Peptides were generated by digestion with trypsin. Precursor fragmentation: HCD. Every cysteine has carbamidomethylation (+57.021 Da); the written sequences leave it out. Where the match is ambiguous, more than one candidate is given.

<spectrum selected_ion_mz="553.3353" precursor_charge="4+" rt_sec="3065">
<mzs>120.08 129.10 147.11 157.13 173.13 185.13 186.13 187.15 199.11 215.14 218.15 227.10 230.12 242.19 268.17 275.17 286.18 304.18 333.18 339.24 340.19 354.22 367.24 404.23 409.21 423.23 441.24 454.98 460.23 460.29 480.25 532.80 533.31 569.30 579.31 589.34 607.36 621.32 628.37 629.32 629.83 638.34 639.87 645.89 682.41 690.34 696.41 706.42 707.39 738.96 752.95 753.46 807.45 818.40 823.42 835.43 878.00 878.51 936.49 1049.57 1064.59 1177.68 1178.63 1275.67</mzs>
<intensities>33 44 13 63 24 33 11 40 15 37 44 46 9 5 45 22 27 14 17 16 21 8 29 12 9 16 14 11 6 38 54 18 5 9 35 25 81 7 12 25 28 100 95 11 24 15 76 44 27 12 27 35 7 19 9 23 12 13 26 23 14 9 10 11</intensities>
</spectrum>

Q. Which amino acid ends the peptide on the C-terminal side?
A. Lysine (K).

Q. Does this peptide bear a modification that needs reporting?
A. None.

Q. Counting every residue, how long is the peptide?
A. 20 residues in total.

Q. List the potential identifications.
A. TLIKAYGIRFDIIVFGKAGK
Confidence: 0.99

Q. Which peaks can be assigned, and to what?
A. {"y1": 147.11, "y3": 275.17, "y5": 460.29, "y6": 607.36, "y6^2": 304.18, "y7": 706.42, "y16^2": 878.00, "y17^3": 628.37, "b2": 215.14, "b11^2": 639.87, "b12^2": 696.41, "b13^2": 752.95, "y1-18": 129.10, "y2-18": 186.13, "a2": 187.15, "FGKA internal": 404.23, "F immonium": 120.08}